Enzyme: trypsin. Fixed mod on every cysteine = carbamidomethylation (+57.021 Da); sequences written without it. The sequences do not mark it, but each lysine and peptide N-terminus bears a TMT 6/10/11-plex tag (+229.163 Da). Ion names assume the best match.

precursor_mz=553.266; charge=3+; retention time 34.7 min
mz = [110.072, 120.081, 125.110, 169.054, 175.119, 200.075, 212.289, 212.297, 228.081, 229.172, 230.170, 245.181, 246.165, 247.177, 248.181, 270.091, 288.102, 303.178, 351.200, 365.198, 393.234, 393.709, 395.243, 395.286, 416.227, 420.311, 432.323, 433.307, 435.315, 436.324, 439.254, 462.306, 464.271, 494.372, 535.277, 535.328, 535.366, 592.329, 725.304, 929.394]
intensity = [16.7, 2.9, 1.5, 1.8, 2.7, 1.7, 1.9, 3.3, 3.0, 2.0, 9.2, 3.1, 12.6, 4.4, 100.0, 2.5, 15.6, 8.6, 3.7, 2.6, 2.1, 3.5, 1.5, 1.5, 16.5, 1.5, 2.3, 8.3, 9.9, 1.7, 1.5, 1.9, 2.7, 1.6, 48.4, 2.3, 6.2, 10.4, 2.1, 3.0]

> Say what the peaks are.
110.072 [H immonium], 120.081 [F immonium], 175.119 [y1], 230.170 [intact tag], 303.178 [y2], 365.198 [b5²⁺], 393.234 [b1], 393.709 [b6²⁺], 464.271 [b2], 592.329 [b4], 725.304 [y5], 929.394 [y7]

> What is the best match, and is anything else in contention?
YAAGHGFFCDQR, 99%

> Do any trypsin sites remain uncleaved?
No, none.

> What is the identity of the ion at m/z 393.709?
m/z 393.709: b6²⁺, the first 6 residues (YAAGHG), charge 2+.

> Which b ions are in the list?
b1, b2, b4, b5 and b6.

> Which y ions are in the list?
y1, y2, y5 and y7.